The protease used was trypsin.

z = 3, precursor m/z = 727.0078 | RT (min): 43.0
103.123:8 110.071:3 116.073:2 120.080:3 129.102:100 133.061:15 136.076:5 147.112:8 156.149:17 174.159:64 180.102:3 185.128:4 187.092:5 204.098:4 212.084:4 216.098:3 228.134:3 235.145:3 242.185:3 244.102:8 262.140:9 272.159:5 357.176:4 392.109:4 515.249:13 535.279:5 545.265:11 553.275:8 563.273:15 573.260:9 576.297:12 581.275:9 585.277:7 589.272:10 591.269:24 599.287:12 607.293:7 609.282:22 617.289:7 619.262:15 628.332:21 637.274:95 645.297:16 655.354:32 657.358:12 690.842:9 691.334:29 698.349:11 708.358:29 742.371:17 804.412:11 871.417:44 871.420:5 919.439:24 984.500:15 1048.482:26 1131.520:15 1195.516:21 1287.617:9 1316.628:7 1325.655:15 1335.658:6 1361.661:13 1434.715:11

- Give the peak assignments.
  147.11 -> y1+; 262.14 -> y2+; 576.30 -> y5+; 691.33 -> y6+; 804.41 -> y7+; 919.44 -> y8+; 1048.48 -> y9+; 1195.52 -> y10+; 187.09 -> b3++; 515.25 -> b5+; 628.33 -> b6+; 742.37 -> b7+; 871.42 -> b8+; 984.50 -> b9+; 129.10 -> y1-H2O+; 1131.52 -> y10-CH4SO+; 357.18 -> internal INE

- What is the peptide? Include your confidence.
  KN(+0.98)EAAINEIM(+15.99)EDLDTNVDK
Est. probability: 95%

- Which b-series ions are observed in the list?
  b3, b5, b6, b7, b8 and b9.

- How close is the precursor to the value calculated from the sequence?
  The theoretical m/z is 727.0072, which gives an error of +0.8 ppm.